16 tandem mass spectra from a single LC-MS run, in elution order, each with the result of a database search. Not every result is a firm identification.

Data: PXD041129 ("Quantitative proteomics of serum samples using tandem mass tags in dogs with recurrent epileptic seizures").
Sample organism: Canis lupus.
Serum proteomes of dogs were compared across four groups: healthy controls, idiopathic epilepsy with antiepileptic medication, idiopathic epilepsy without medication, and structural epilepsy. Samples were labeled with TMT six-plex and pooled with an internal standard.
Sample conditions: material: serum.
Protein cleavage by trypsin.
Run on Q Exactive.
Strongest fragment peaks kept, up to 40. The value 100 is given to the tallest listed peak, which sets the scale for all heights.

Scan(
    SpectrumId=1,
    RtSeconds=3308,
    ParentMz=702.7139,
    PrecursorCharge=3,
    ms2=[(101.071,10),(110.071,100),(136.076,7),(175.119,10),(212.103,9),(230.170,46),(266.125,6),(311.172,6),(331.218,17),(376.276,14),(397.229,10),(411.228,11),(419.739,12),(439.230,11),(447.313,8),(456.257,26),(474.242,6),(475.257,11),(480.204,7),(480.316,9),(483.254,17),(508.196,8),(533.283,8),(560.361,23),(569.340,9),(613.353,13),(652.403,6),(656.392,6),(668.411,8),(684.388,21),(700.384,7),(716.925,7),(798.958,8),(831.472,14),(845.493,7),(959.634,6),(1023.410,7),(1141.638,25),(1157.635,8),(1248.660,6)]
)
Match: (tmt)-TPGQAH(ox)QPNVYVLPPSR
Confidence in the match: 35%
Runners-up: (tmt)-TPGQAHQP(ox)NVYVLPPSR (confidence 30%); another sequence or form (confidence 35%)
The fragments leave the site open.
Annotation, taking the likeliest candidate:
  101.071 immonium Q
  110.071 immonium H
  136.076 immonium Y
  175.119 y1
  212.103 int. PN
  230.170 intact tag
  311.172 int. PNV
  331.218 b1
  439.230 y4-NH3
  456.257 y4
  483.254 b7 2+
  569.340 y5
  613.353 b4
  656.392 a5
  668.411 y6
  684.388 b5
  831.472 y7
  1141.638 y10

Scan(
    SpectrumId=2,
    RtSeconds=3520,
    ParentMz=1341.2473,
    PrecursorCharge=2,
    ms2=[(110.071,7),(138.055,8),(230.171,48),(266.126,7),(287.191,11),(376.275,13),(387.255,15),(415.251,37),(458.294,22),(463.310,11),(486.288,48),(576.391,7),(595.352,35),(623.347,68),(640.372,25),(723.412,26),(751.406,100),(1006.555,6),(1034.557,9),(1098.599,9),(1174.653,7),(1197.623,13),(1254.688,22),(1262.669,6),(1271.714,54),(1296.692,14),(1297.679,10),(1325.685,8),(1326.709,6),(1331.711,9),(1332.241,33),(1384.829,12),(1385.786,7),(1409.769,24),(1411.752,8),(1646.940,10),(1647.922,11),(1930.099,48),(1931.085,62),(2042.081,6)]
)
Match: (tmt)-GQAHQPSVYVLPPSREELSK(tmt) isolated at M+1
Confidence in the match: 99%
Modifications: a TMT 6/10/11-plex tag on the N-terminus and a TMT 6/10/11-plex tag on K20 | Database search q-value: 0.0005
Annotation:
  110.071 immonium H
  230.171 intact tag
  266.126 int. HQ
  287.191 b1
  376.275 y1
  387.255 a2
  415.251 b2
  458.294 a3
  463.310 y2
  486.288 b3
  576.391 y3
  595.352 a4
  623.347 b4
  723.412 a5
  751.406 b5
  1034.557 b8
  1174.653 y8
  1197.623 b9
  1254.688 y9-NH3
  1271.714 y9
  1296.692 b10
  1332.241 p-NH3 2+
  1409.769 b11
  1646.940 y12
  1930.099 y15

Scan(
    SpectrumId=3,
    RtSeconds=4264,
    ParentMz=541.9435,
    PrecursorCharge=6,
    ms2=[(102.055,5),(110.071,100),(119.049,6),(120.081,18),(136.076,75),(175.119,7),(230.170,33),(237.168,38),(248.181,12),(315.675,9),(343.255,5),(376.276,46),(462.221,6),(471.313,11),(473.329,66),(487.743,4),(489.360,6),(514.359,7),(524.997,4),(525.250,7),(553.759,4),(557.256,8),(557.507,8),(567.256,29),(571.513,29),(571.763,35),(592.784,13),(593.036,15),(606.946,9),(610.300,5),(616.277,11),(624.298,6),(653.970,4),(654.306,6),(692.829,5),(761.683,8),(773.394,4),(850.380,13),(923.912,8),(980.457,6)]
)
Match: (tmt)-REDSEQC(cam)IHAEDFIHEGIIYTPK(tmt) isolated at M+1
Confidence in the match: 80%
Runners-up: another sequence or form (confidence 20%)
Annotation:
  102.055 immonium E
  110.071 immonium H
  120.081 immonium F
  136.076 immonium Y
  230.170 intact tag
  237.168 y2 2+
  315.675 b3 2+
  376.276 y1
  462.221 b9 3+
  473.329 y2
  487.743 b6 2+
  567.256 b12 3+
  616.277 b13 3+
  624.298 b8 2+
  653.970 b14 3+
  654.306 b14 3+ iso1
  692.829 b9 2+
  761.683 b17 3+
  850.380 b12 2+
  923.912 b13 2+
  980.457 b14 2+

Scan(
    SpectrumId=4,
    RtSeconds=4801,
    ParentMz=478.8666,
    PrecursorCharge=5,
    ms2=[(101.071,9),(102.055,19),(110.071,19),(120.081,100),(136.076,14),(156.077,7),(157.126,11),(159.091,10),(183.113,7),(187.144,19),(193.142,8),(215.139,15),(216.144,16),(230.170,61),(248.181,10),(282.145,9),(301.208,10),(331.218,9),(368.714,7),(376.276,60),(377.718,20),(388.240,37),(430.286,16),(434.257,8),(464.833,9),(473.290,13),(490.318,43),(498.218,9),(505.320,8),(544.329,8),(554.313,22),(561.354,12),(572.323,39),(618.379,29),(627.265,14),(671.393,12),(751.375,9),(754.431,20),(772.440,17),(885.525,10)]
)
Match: (tmt)-ASPSVTLFPPSSEELGANK(tmt) isolated at M+1
Confidence in the match: 99%
Modifications: a TMT 6/10/11-plex tag on the N-terminus and a TMT 6/10/11-plex tag on K19 | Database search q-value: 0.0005
Annotation:
  102.055 immonium E
  120.081 immonium F
  187.144 int. TL-CO
  215.139 int. TL
  230.170 intact tag
  282.145 int. PPS
  301.208 b1
  376.276 y1
  388.240 b2
  473.290 y2-NH3
  490.318 y2
  498.218 int. PPSSE
  544.329 y3-NH3
  554.313 b4-H2O
  561.354 y3
  572.323 b4
  618.379 y4
  627.265 int. PPSSEE
  671.393 b5
  754.431 b6-H2O
  772.440 b6
  885.525 b7

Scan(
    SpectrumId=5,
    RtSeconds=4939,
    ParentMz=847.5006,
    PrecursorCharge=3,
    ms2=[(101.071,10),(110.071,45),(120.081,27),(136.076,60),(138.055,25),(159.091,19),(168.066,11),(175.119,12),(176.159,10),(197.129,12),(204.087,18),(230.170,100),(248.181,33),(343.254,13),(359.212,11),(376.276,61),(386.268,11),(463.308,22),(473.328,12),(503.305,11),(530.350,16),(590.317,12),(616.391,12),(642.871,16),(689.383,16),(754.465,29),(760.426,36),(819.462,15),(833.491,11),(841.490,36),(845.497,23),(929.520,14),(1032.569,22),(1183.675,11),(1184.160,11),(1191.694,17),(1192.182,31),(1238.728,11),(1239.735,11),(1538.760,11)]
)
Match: (tmt)-RFEQLELRPVLYNYLK(tmt) isolated at M+1
Confidence in the match: 60%
Runners-up: another sequence or form (confidence 40%)
Annotation:
  101.071 immonium Q
  120.081 immonium F
  136.076 immonium Y
  230.170 intact tag
  376.276 y1
  386.268 b1
  642.871 b8-NH3 2+
  754.465 y10 2+
  841.490 p-NH3 3+
  929.520 y5
  1032.569 b6
  1238.728 y8
  1239.735 y8 iso1

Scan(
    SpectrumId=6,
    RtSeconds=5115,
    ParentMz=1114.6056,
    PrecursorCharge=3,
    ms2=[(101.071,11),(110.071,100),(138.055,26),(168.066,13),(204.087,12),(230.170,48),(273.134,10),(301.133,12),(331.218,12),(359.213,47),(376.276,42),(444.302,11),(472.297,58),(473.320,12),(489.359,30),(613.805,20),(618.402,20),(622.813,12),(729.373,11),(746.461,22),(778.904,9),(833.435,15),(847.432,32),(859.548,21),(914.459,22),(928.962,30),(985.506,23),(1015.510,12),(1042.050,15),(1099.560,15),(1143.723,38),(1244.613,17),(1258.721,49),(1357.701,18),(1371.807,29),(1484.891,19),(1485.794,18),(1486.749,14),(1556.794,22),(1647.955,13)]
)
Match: (tmt)-ELPC(cam)GQTQTIQAHYILN(deam)GQVLQELK(tmt) isolated at M+1
Confidence in the match: 90%
Modifications: a TMT 6/10/11-plex tag on the N-terminus, carbamidomethylation on C4, deamidation on N17 and a TMT 6/10/11-plex tag on K25 | Protein's organism: Canis lupus
Annotation:
  101.071 immonium Q
  110.071 immonium H
  230.170 intact tag
  331.218 a1
  359.213 b1
  376.276 y1
  444.302 a2
  472.297 b2
  489.359 y2
  618.402 y3
  746.461 y4
  847.432 b13 2+
  859.548 y5
  914.459 b6
  928.962 b14 2+
  985.506 b15 2+
  1015.510 b7
  1042.050 b16 2+
  1099.560 b17 2+
  1244.613 b9
  1258.721 y9
  1357.701 b10
  1371.807 y10
  1484.891 y11
  1556.794 b12
  1647.955 y12

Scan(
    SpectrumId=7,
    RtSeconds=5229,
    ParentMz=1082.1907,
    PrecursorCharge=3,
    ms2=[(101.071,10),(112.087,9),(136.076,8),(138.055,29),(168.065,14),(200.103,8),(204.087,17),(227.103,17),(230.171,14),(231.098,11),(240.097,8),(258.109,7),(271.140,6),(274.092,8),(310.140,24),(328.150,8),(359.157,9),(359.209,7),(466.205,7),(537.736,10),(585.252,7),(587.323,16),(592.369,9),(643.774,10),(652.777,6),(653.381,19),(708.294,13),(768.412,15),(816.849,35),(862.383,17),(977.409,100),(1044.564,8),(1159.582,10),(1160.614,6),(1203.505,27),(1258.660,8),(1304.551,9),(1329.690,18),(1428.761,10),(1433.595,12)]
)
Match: (tmt)-ELDC(cam)DDPETEQAALVAVDYINNH(ox)VLR
Confidence in the match: 70%
Runners-up: another sequence or form (confidence 30%)
Annotation:
  101.071 immonium Q
  112.087 immonium R-NH3
  136.076 immonium Y
  200.103 int. QA
  227.103 int. PE
  230.171 intact tag
  231.098 int. ET
  240.097 int. EQ-H2O
  258.109 int. EQ
  271.140 int. QAA
  310.140 int. PET-H2O
  328.150 int. PET
  359.157 int. TEQ
  359.209 b1
  585.252 int. PETEQ
  587.323 b3
  768.412 y6
  862.383 b5
  977.409 b6
  1044.564 y8
  1159.582 y9
  1203.505 b8
  1258.660 y10
  1304.551 b9
  1329.690 y11
  1428.761 y12
  1433.595 b10

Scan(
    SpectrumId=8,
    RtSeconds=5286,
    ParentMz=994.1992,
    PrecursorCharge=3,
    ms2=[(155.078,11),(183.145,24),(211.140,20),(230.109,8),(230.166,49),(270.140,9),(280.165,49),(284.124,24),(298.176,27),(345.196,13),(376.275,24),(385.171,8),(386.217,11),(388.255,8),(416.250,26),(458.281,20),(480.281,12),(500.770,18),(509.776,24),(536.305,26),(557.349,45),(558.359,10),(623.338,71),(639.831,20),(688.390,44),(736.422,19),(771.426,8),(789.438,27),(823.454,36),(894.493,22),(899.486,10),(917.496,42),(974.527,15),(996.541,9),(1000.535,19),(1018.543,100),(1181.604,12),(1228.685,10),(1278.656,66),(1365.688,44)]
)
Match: (tmt)-DIVMTQTPLSLSVSPGETASISC(cam)K(tmt) isolated at M+1
Confidence in the match: 99%
Modifications: a TMT 6/10/11-plex tag on the N-terminus, carbamidomethylation on C23 and a TMT 6/10/11-plex tag on K24 | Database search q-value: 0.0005
Annotation:
  280.165 int. PLS-H2O
  284.124 int. PGE
  298.176 int. PLS
  345.196 b1
  376.275 y1
  385.171 int. PGET
  458.281 b2
  536.305 y2
  557.349 b3
  623.338 y3
  639.831 y10 2+
  688.390 b4
  736.422 y4
  771.426 b5-H2O
  789.438 b5
  823.454 y5
  894.493 y6
  899.486 b6-H2O
  917.496 b6
  1000.535 b7-H2O
  1018.543 b7
  1181.604 y9
  1228.685 b9
  1278.656 y10
  1365.688 y11

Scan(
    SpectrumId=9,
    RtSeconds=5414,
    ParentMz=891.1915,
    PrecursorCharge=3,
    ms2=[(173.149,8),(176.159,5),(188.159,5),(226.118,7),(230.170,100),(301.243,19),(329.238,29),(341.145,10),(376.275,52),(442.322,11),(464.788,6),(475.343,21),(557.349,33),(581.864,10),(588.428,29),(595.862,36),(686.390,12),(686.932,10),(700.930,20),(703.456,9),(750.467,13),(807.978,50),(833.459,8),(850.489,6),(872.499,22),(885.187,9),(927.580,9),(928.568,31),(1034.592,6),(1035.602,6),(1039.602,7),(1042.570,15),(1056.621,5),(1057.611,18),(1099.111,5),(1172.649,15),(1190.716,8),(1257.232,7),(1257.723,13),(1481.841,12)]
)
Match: (tmt)-VLDEFK(tmt)PLVDEPQN(deam)LVK(tmt)
Confidence in the match: 99%
Modifications: a TMT 6/10/11-plex tag on the N-terminus, a TMT 6/10/11-plex tag on K6, deamidation on N14 and a TMT 6/10/11-plex tag on K17 | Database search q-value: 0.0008
Annotation:
  226.118 int. PQ
  230.170 intact tag
  301.243 a1
  329.238 b1
  341.145 int. PQN(deam)
  376.275 y1
  442.322 b2
  464.788 y6 2+
  475.343 y2
  557.349 b3
  588.428 y3
  595.862 b6 2+
  686.390 b4
  700.930 b8 2+
  703.456 y4
  750.467 b9 2+
  807.978 b10 2+
  833.459 b5
  872.499 b11 2+
  885.187 p-H2O 3+
  928.568 y6
  1039.602 y7-H2O
  1042.570 b14 2+
  1057.611 y7
  1099.111 b15 2+
  1190.716 b6
  1481.841 y11

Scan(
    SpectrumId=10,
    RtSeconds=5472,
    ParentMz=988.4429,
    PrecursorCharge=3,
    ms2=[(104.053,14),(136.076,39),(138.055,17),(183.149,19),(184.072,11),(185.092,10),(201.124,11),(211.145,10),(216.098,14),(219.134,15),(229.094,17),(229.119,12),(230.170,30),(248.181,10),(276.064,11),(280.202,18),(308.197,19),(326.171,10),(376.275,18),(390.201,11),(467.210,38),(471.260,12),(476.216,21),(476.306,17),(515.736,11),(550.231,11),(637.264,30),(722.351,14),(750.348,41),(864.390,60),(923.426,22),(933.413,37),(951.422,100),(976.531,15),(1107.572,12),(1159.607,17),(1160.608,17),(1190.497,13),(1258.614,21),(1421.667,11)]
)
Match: (tmt)-C(cam)C(cam)SINSPPIYC(cam)DSEIDVEM(ox)NNTV isolated at M+1
Confidence in the match: 75%
Runners-up: (tmt)-C(cam)C(cam)SINSPPIYC(cam)DSEIDVEM(ox)NN(deam)TV (confidence 10%); (tmt)-C(cam)C(cam)SINSPPIYC(cam)DSEIDVEM(ox)N(deam)NTV (confidence 5%)
Deamidation and a 13C precursor both add about 1 Da.
Protein's organism: Canis lupus
Annotation, taking the likeliest candidate:
  104.053 immonium M
  136.076 immonium Y
  183.149 int. PI-CO
  185.092 int. SP
  201.124 y2-H2O
  211.145 int. PI
  216.098 int. NT
  219.134 y2
  229.094 int. NN
  229.119 int. ID
  230.170 intact tag
  276.064 int. C(cam)D
  308.197 int. PPI
  390.201 b1
  471.260 int. PPIY
  550.231 b2
  637.264 b3
  722.351 a4
  750.348 b4
  864.390 b5
  923.426 a6
  933.413 b6-H2O
  951.422 b6
  1258.614 b9
  1421.667 b10

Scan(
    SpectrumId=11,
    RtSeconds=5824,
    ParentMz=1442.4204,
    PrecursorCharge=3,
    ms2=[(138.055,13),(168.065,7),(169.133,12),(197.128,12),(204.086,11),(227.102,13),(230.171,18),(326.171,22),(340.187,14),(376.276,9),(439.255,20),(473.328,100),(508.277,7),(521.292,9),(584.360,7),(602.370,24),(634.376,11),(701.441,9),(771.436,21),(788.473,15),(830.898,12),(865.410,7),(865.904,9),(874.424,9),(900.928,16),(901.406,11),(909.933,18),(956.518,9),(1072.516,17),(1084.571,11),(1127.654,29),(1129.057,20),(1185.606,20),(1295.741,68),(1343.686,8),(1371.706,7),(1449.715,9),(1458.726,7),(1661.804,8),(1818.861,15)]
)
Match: (tmt)-YQLHGQQTWSSDSAPVELLLSDETLPAPELSVEPK(tmt) isolated at M+2
Confidence in the match: 99%
Modifications: a TMT 6/10/11-plex tag on the N-terminus and a TMT 6/10/11-plex tag on K35 | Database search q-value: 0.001 | Protein's organism: Canis lupus
Annotation:
  169.133 int. PV-CO
  197.128 int. PV
  227.102 int. PE
  230.171 intact tag
  326.171 int. PVE
  340.187 int. PEL
  376.276 y1
  439.255 int. PVEL
  473.328 y2
  508.277 int. PAPEL
  521.292 b2
  584.360 y3-H2O
  602.370 y3
  634.376 b3
  701.441 y4
  771.436 b4
  788.473 y5
  830.898 b12 2+
  865.410 b13-H2O 2+
  865.904 b13-NH3 2+
  874.424 b13 2+
  900.928 b14-H2O 2+
  909.933 b14 2+
  956.518 b6
  1072.516 b17 2+
  1084.571 b7
  1127.654 y8
  1129.057 b18 2+
  1295.741 y10
  1371.706 b9
  1449.715 b24-NH3 2+
  1458.726 b10
  1818.861 b14

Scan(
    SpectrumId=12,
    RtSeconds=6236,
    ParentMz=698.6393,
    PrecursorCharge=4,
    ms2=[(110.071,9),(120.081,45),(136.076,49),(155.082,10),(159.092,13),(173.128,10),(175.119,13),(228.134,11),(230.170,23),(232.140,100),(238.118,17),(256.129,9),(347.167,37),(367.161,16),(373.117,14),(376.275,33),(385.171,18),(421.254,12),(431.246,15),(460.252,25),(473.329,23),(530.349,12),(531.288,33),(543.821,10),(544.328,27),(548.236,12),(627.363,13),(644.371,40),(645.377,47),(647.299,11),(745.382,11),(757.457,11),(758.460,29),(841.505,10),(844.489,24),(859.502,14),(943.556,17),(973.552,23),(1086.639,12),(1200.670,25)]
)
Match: (tmt)-NSITLTNLNPGTEYVVSIIALN(deam)GR isolated at M+2
Confidence in the match: 90%
Modifications: a TMT 6/10/11-plex tag on the N-terminus and deamidation on N22
Annotation:
  136.076 immonium Y
  155.082 int. PG
  175.119 y1
  228.134 int. NL
  230.170 intact tag
  232.140 y2
  238.118 int. PGT-H2O
  256.129 int. PGT
  347.167 y3
  385.171 int. PGTE
  431.246 b2
  460.252 y4
  531.288 y5
  544.328 b3
  548.236 int. PGTEY
  627.363 b4-H2O
  644.371 y6
  645.377 b4
  647.299 int. PGTEYV
  757.457 y7
  758.460 b5
  841.505 b6-H2O
  844.489 y8
  859.502 b6
  943.556 y9
  973.552 b7
  1086.639 b8
  1200.670 b9

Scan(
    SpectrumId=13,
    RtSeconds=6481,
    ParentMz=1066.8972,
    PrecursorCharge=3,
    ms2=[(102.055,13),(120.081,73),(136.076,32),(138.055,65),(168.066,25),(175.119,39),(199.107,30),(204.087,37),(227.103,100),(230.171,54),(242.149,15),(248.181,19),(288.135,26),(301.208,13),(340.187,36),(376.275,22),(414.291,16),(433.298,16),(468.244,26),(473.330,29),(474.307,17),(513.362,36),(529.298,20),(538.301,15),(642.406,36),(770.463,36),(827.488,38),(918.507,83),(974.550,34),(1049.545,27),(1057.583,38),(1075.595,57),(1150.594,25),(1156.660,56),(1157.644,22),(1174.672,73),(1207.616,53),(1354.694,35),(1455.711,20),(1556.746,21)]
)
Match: (tmt)-ALVEQGFTVPEIQTTFGTMPAFEVSLR isolated at M+1
Confidence in the match: 98%
Modifications: a TMT 6/10/11-plex tag on the N-terminus | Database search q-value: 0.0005 | Protein's organism: Canis lupus
Annotation:
  102.055 immonium E
  120.081 immonium F
  175.119 y1
  199.107 int. PE-CO
  227.103 int. PE
  230.171 intact tag
  242.149 int. IQ
  301.208 b1
  340.187 int. PEI
  414.291 b2
  468.244 int. PEIQ
  474.307 y4
  513.362 b3
  642.406 b4
  770.463 b5
  827.488 b6
  918.507 y8
  974.550 b7
  1049.545 y9
  1057.583 b8-H2O
  1075.595 b8
  1150.594 y10
  1156.660 b9-H2O
  1157.644 b9-NH3
  1174.672 b9
  1207.616 y11
  1354.694 y12

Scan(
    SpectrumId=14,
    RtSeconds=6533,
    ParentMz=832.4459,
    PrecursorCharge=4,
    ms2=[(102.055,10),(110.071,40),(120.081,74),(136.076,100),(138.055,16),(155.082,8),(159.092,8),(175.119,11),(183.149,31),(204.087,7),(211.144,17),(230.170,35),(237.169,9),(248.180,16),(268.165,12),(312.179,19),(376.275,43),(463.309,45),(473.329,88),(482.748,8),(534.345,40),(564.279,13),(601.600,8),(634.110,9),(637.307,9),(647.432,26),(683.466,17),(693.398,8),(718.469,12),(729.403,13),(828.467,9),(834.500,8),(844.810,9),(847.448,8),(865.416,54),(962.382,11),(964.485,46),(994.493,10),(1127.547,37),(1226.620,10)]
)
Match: (tmt)-EDYLDVYVFGVGPLVNQEN(deam)INALASK(tmt)
Confidence in the match: 30%
Runners-up: (tmt)-EDYLDVYVFGVGPLVN(deam)QENINALASK(tmt) (confidence 25%); (tmt)-EDYLDVYVFGVGPLVNQENIN(deam)ALASK(tmt) (confidence 20%); (tmt)-EDYLDVYVFGVGPLVNQENINALASK(tmt) isolated at M+1 (confidence 10%); another sequence or form (confidence 15%)
Annotation, taking the likeliest candidate:
  102.055 immonium E
  120.081 immonium F
  136.076 immonium Y
  155.082 int. GP
  183.149 int. PL-CO
  211.144 int. PL
  230.170 intact tag
  268.165 int. GPL
  376.275 y1
  463.309 y2
  534.345 y3
  637.307 b3
  647.432 y4
  718.469 y5
  865.416 b5
  964.485 b6
  1127.547 b7
  1226.620 b8

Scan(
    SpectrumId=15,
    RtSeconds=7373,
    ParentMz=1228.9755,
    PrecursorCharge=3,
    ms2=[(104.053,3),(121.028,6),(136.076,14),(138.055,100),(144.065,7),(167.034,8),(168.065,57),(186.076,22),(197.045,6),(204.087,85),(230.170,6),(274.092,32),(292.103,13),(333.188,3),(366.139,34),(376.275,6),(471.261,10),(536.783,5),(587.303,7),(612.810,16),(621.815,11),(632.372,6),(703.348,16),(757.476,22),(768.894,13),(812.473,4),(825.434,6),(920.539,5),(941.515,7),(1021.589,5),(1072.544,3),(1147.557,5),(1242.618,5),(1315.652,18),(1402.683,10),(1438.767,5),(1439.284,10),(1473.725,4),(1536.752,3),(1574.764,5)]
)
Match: (tmt)-APSVEVEMTSYLLLAYLTASPAPSSEDLSVASR isolated at M+1
Confidence in the match: 90%
Modifications: a TMT 6/10/11-plex tag on the N-terminus | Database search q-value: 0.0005
Annotation:
  104.053 immonium M
  136.076 immonium Y
  230.170 intact tag
  333.188 y3
  632.372 y6
  812.473 b6
  941.515 b7
  1072.544 b8
  1147.557 y11
  1242.618 b10-H2O
  1315.652 y13
  1402.683 y14
  1473.725 y15
  1574.764 y16

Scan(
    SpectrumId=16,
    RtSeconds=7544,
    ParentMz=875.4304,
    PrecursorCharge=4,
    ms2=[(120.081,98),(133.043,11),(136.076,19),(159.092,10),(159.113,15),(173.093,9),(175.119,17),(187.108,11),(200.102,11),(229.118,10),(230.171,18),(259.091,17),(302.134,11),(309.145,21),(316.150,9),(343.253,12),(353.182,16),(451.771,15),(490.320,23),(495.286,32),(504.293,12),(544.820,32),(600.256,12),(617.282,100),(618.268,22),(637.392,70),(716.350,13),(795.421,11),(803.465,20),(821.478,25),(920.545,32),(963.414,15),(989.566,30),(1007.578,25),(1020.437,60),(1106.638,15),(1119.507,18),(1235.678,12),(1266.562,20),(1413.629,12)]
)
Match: (tmt)-IFFPSVSVEEATAEM(ox)AQFFVGSC(cam)VPC(cam)ANR isolated at M+3
Confidence in the match: 90%
Modifications: a TMT 6/10/11-plex tag on the N-terminus, oxidation on M15, carbamidomethylation on C23 and carbamidomethylation on C26 | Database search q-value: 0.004
Annotation:
  120.081 immonium F
  133.043 immonium C(cam)
  159.113 int. SV-CO
  173.093 int. AT
  175.119 y1
  187.108 int. SV
  200.102 int. AQ
  229.118 int. VE
  230.171 intact tag
  259.091 int. EE
  302.134 int. EAT
  309.145 y5 2+
  316.150 int. SVE
  343.253 b1
  490.320 b2
  600.256 y5-NH3
  617.282 y5
  637.392 b3
  716.350 y6
  803.465 b5-H2O
  821.478 b5
  920.545 b6
  963.414 y8
  989.566 b7-H2O
  1007.578 b7
  1020.437 y9
  1106.638 b8
  1119.507 y10
  1235.678 b9
  1266.562 y11
  1413.629 y12